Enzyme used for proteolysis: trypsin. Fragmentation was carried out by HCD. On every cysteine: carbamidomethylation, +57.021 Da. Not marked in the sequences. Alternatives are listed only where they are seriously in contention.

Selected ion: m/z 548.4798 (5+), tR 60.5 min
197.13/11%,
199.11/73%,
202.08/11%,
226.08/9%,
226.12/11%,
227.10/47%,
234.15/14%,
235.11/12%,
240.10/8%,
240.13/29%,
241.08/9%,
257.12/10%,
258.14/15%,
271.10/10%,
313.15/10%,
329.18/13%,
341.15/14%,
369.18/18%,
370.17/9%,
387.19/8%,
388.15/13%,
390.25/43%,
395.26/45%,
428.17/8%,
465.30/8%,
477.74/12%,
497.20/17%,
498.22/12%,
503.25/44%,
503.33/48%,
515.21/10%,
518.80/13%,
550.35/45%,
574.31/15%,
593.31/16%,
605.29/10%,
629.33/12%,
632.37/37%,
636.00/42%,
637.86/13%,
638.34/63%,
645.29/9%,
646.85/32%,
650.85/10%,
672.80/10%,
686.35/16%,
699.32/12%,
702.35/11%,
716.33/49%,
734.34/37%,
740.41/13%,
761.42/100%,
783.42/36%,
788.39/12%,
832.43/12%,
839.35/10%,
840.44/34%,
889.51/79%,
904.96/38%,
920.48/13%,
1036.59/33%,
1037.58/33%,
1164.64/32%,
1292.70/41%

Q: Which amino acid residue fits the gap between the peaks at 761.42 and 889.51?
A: Here the gap is 128.09, a match for lysine (K) with its residue mass of 128.09.

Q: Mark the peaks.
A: 390.25 y3+ +SKR | 503.33 y4+ +I | 632.37 y5+ +E | 761.42 y6+ +E | 889.51 y7+ +K | 1036.59 y8+ +F | 518.80 y8++ | 1164.64 y9+ +Q | 1292.70 y10+ +Q | 646.85 y10++ | 783.42 y13++ +SSV | 840.44 y14++ +N | 904.96 y15++ +E | 636.00 y16+++ +P | 258.14 b2+ +EK | 387.19 b3+ +E | 734.34 b6+ +EFA | 574.31 y9-NH3++ | 637.86 y10-H2O++ | 638.34 y10-NH3++ | 240.13 b2-H2O+ | 369.18 b3-H2O+ | 498.22 b4-H2O+ | 645.29 b5-H2O+ | 716.33 b6-H2O+ | 197.13 int(VP) | 199.11 int(PE-CO) | 202.08 int(NS) | 227.10 int(PE) | 257.12 int(QQ) | 341.15 int(PEN)

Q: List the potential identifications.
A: EKEEFAVPENSSVQQFKEEISKR, almost certain, 99%

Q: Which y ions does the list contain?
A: y3, y4, y5, y6, y7, y8, y9, y10, y13, y14, y15 and y16.

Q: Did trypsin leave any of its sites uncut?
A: Yes: after K2, K17 and K22 (3 in all).

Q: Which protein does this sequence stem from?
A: Ubiquilin-1 (UBQLN1, Q9UMX0), residues 46 to 68.